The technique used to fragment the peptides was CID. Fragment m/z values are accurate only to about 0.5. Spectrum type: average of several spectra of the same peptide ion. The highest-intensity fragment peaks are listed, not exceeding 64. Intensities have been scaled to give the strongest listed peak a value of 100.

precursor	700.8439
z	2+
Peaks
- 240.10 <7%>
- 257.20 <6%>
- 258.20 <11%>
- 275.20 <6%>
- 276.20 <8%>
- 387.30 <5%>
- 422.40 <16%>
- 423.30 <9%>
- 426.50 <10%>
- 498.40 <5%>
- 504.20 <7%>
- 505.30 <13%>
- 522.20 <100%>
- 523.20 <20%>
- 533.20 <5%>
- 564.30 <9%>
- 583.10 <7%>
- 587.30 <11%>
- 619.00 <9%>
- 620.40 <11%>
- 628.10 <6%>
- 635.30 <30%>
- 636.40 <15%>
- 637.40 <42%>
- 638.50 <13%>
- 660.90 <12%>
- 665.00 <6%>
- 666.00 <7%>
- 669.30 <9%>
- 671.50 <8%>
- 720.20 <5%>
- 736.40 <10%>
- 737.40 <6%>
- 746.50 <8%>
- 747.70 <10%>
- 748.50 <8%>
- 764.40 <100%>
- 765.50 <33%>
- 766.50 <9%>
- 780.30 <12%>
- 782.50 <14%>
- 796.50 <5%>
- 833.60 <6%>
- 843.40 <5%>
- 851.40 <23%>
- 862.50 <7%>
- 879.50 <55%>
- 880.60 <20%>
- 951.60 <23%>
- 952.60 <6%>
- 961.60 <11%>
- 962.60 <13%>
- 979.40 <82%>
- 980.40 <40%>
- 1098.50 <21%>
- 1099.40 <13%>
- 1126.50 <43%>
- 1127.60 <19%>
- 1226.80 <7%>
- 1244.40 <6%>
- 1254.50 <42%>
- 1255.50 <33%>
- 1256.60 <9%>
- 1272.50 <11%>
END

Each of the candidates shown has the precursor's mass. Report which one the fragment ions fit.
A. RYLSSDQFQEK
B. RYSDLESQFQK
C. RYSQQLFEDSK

Best fit: B
Per candidate, the matched b and y ions number 4 for A, 15 for B and 3 for C.

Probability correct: 0.99
Ions assigned:
275.20,y2
422.40,y3
637.40,y5
879.50,y7
522.20,b4
635.30,b5
764.40,b6
851.40,b7
979.40,b8
1126.50,b9
1254.50,b10
257.20,y2-H2O
258.20,y2-NH3
533.20,y4-NH3
620.40,y5-NH3
862.50,y7-NH3
504.20,b4-H2O
505.30,b4-NH3
736.40,a6
1098.50,a9
523.20,b4 M+1
636.40,b5 M+1
638.50,y5 M+1
765.50,b6 M+1
880.60,y7 M+1
980.40,b8 M+1
1127.60,b9 M+1
1255.50,b10 M+1